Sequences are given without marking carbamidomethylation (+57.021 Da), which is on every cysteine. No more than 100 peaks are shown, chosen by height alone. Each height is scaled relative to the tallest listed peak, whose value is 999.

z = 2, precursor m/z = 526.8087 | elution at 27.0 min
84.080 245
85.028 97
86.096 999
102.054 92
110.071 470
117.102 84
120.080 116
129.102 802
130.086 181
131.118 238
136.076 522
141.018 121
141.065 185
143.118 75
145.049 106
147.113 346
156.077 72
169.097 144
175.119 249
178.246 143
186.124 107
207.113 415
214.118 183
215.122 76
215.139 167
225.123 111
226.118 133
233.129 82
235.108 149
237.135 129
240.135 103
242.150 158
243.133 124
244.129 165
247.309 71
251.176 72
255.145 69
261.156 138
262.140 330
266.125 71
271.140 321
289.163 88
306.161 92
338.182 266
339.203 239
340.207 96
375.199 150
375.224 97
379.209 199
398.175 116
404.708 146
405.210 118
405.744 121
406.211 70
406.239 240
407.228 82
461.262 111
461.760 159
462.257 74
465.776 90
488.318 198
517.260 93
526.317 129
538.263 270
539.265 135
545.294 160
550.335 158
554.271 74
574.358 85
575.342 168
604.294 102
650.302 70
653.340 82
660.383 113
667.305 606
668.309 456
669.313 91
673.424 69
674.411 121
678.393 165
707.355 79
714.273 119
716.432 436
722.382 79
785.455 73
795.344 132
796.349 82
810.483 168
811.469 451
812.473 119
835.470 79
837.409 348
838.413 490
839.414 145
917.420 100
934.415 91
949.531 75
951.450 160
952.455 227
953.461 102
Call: IQHVSLIN[Deamidated]K
Probability: 0.95
Monoisotopic mass: 1051.6026 Da
Matched intensity: 31%
Cleavages seen: 6 of 8
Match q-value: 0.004
Observed mass: 1051.603 Da
Order not fixed by the main ion series: I1-Q2, S5-L6
Peak labels: 86.096 immonium L/I, 129.102 y1-H2O, 110.071 immonium H, 811.469 y7, 147.113 y1, 262.140 y2, 84.080 immonium K-NH3, 406.239 y7++, 379.209 b3, 130.086 y1-NH3, 575.342 y5, 678.393 b6, 244.129 y2-H2O, 242.150 b2, 674.411 y6, 812.473 y7 isotope, 660.383 b6-H2O, 225.123 b2-NH3, 461.262 y8-H2O++, 375.224 y3

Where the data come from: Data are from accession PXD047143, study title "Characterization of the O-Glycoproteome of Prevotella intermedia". Source species: Prevotella intermedia ATCC 25611 = DSM 20706. Recorded for this sample: strain: ATCC 25611. Proteolytic enzyme: trypsin. Data were collected on Orbitrap Fusion Lumos.